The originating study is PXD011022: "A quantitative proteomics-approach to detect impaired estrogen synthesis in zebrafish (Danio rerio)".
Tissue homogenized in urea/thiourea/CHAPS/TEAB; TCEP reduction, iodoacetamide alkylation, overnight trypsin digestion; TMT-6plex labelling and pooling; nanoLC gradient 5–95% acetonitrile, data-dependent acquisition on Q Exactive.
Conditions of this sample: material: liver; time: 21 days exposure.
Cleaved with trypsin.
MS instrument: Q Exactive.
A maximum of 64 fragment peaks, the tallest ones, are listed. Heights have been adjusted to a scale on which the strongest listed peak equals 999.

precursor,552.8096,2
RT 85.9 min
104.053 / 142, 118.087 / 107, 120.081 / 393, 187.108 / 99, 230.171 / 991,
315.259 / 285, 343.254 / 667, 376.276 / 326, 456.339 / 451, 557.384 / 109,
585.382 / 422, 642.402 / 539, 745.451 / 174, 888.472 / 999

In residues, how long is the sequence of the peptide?
A total of 8 residues.

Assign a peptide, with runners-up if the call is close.
(tmt)-ILEGMDVV
Confidence: confident

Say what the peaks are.
118.087 is y1, 343.254 is b1, 456.339 is b2, 585.382 is b3, 642.402 is b4, 888.472 is b6, 315.259 is a1, 557.384 is a3, 104.053 is imm. M, 230.171 is whole tag

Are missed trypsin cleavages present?
No missed sites.

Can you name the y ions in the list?
y1.

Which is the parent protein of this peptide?
Peptidyl-prolyl cis-trans isomerase (ppib, Q6PBW4), residues 172 to 179.

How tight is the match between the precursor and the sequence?
m/z calculated: 552.8122. Resulting error: -4.8 ppm.